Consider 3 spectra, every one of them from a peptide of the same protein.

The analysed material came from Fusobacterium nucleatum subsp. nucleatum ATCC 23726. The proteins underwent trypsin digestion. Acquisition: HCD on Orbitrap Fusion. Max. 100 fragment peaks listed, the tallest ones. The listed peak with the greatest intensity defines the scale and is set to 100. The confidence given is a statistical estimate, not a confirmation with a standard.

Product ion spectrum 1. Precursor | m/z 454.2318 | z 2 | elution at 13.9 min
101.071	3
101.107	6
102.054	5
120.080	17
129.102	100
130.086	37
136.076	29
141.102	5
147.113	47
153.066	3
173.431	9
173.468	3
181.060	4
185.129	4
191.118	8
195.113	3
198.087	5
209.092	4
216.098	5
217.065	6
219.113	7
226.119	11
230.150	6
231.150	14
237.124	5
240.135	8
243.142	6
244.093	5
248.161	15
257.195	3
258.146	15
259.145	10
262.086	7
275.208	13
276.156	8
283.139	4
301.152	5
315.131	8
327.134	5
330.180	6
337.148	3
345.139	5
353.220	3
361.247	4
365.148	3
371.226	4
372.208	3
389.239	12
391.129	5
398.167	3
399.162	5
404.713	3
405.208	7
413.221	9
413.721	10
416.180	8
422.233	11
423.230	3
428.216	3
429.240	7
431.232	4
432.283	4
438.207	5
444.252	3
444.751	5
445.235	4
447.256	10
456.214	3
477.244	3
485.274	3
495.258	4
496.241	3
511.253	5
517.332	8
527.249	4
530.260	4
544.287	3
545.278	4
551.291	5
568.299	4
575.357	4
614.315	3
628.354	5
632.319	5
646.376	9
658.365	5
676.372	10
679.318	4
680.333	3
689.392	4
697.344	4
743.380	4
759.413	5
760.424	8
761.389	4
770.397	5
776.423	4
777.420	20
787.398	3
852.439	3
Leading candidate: M(ox)NEKLEK, 99%
Identified fragments: 101.11 is imm. K | 102.05 is imm. E | 129.10 is y1-H2O | 130.09 is y1-NH3 | 147.11 is y1 | 198.09 is b2-CH4SO | 258.15 is y2-H2O | 262.09 is b2 | 276.16 is y2 | 371.23 is y3-H2O | 372.21 is y3-NH3 | 389.24 is y3 | 391.13 is b3 | 422.23 is precursor-CH4SO(2+) | 485.27 is internal NEKL | 517.33 is y4 | 632.32 is b5 | 646.38 is y5 | 760.42 is y6

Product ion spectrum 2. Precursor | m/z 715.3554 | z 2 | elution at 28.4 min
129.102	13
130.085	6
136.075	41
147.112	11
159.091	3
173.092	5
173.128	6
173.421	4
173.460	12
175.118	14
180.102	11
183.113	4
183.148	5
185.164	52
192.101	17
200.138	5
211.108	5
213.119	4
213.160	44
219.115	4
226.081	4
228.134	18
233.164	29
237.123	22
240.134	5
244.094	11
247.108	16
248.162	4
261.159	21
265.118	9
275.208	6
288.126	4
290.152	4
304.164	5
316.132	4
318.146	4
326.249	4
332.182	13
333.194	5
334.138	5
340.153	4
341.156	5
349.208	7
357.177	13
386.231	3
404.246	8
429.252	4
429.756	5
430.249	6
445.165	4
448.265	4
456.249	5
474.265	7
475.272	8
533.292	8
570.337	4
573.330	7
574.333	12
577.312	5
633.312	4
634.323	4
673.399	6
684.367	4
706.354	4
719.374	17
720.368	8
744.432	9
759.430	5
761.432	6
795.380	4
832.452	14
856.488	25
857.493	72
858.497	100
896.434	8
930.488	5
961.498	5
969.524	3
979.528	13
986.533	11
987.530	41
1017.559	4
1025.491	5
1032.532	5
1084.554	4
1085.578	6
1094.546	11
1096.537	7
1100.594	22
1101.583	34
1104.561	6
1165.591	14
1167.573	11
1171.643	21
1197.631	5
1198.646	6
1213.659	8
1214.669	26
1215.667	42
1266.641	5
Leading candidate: YTADFLWEEKK, 99%
Identified fragments: 129.10 is y1-H2O | 130.09 is y1-NH3 | 136.08 is imm. Y | 147.11 is y1 | 159.09 is imm. W | 237.12 is a2 | 247.11 is b2-H2O | 265.12 is b2 | 275.21 is y2 | 318.15 is b3-H2O | 404.25 is y3 | 533.29 is y4 | 706.35 is precursor-H2O(2+) | 719.37 is y5 | 832.45 is y6 | 961.50 is y7-H2O | 979.53 is y7 | 1094.55 is y8 | 1165.59 is y9 | 1266.64 is y10

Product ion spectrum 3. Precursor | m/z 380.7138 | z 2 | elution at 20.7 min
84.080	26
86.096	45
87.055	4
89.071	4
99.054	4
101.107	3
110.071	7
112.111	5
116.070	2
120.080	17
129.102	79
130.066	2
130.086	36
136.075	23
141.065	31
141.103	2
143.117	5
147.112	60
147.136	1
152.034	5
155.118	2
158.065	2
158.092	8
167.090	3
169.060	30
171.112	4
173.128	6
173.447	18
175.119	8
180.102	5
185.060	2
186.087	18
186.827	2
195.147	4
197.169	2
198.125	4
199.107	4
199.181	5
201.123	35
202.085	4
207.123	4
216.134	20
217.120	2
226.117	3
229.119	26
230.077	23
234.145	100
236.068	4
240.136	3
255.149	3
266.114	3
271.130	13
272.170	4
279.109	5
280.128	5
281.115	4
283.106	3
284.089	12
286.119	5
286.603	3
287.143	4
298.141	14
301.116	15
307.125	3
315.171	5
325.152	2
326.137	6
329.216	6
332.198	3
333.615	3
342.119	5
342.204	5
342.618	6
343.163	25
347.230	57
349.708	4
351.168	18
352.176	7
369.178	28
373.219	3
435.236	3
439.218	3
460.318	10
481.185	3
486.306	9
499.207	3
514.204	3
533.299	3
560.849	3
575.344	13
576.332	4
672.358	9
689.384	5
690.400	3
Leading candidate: ANDILSK, 99%
Identified fragments: 84.08 is imm. K-NH3 | 86.10 is imm. L/I | 87.06 is imm. N | 101.11 is imm. K | 129.10 is y1-H2O | 130.09 is y1-NH3 | 147.11 is y1 | 158.09 is a2 | 169.06 is b2-NH3 | 173.13 is internal LS-CO | 186.09 is b2 | 201.12 is internal LS | 202.09 is internal ND-CO | 216.13 is y2-H2O | 217.12 is y2-NH3 | 229.12 is internal DI | 230.08 is internal ND | 234.15 is y2 | 283.11 is b3-H2O | 284.09 is b3-NH3 | 301.12 is b3 | 329.22 is y3-H2O | 342.20 is internal DIL | 343.16 is internal NDI | 347.23 is y3 | 460.32 is y4 | 575.34 is y5 | 672.36 is y6-NH3 | 689.38 is y6

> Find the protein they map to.
Fructose-bisphosphate aldolase class 1 (fda, Q8RGH3).

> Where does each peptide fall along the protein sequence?
MNEKLEK (1-7), YTADFLWEEKK (85-95), ANDILSK (247-253).

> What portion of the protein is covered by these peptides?
25 of 295 residues, which is 8%.